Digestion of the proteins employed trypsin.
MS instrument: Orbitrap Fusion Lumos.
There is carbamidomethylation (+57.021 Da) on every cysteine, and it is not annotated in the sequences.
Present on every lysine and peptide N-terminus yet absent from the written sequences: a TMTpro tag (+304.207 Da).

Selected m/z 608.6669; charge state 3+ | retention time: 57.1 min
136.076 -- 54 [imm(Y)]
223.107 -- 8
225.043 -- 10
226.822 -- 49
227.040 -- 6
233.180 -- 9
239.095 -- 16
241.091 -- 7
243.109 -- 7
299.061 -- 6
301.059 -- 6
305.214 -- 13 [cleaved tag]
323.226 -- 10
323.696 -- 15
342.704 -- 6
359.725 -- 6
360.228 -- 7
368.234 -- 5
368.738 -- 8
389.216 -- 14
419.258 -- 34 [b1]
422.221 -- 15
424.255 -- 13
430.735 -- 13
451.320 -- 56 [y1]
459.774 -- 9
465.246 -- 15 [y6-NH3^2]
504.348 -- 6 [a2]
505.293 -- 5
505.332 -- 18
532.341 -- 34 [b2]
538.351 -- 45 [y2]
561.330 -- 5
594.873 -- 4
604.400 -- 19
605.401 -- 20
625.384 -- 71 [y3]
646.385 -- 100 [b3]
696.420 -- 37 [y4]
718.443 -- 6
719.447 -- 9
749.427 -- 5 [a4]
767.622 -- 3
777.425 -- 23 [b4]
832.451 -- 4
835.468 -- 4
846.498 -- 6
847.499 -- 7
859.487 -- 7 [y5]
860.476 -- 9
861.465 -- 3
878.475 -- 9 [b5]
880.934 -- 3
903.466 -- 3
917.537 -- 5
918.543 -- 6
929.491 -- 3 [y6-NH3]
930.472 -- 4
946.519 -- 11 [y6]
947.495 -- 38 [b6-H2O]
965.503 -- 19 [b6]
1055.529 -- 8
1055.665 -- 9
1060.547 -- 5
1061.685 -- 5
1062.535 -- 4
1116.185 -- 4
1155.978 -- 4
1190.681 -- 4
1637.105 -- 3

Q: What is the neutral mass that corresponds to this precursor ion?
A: 1822.979 Da, the result of (m/z minus 1.00728) times 3.

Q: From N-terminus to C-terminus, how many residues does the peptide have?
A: It contains 11 residues.

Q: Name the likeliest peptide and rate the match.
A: NINMTSYASSK
Conf.: confident, 99%
Lower-ranked matches: n/a

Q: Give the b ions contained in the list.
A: b1, b2, b3, b4, b5 and b6.